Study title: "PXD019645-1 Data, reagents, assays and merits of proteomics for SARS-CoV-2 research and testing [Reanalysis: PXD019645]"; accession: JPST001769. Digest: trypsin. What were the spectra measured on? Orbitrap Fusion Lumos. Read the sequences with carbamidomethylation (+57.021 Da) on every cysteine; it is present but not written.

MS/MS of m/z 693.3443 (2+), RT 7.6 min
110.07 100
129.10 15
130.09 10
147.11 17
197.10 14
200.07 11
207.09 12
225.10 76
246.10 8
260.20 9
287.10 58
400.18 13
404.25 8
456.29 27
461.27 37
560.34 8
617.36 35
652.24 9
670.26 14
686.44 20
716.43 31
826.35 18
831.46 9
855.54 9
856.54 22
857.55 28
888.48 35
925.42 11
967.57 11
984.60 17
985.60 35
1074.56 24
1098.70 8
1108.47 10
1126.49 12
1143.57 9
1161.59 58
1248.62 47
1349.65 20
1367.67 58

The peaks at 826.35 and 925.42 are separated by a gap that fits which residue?
The observed gap, 99.07, agrees with the residue mass of valine (V), 99.07.

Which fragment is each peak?
147.11: y1; 260.20: y2; 404.25: y4; 461.27: y5; 560.34: y6; 617.36: y7; 716.43: y8; 831.46: y9; 888.48: y10; 1074.56: y11; 1161.59: y12; 1248.62: y13; 225.10: b2; 670.26: b6; 826.35: b8; 925.42: b9; 1126.49: b12; 129.10: y1-H2O; 130.09: y1-NH3; 1143.57: y12-H2O; 207.09: b2-H2O; 652.24: b6-H2O; 1108.47: b12-H2O; 197.10: a2; 110.07: H immonium

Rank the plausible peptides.
HSSWGDVGVGGSLK
Chance of being right: 99%
Alternatives: n/a